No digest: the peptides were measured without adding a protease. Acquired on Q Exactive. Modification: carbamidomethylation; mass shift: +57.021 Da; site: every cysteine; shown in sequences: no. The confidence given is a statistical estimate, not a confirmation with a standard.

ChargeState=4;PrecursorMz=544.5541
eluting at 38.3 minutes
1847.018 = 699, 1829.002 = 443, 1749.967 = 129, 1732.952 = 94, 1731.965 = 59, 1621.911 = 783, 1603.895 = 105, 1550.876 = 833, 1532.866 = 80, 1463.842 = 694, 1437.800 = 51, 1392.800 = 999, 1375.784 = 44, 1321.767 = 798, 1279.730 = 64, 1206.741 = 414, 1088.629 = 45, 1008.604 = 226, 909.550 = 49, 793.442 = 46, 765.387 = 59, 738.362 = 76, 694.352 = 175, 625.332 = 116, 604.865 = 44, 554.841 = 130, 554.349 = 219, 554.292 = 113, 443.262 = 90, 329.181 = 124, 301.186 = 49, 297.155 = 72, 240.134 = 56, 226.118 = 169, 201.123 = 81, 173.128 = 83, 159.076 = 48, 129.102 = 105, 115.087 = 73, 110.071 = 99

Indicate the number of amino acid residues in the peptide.
It contains 22 residues.

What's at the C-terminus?
L/I, leucine or isoleucine.

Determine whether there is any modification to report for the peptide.
The answer is no.

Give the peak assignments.
imm. H 110.07, internal AS 159.08, a2 173.13, b2 201.12, internal PQ 226.12, b3-H2O 240.13, internal APQ 297.16, a4 301.19, b4 329.18, y4-NH3 443.26, b6 554.29, b7 625.33, b8-H2O 694.35, b9-H2O 765.39, y7-NH3 793.44, y9 1008.60, y11 1206.74, y12 1321.77, y13-NH3 1375.78, y13 1392.80, y14 1463.84, y15-H2O 1532.87, y15 1550.88, y16-H2O 1603.90, y16 1621.91, y17-H2O 1731.97, y17-NH3 1732.95, y17 1749.97, y18-H2O 1829.00, y18 1847.02

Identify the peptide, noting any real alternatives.
LSGAPQASAADVVVVHGRRTAI, secure, 99%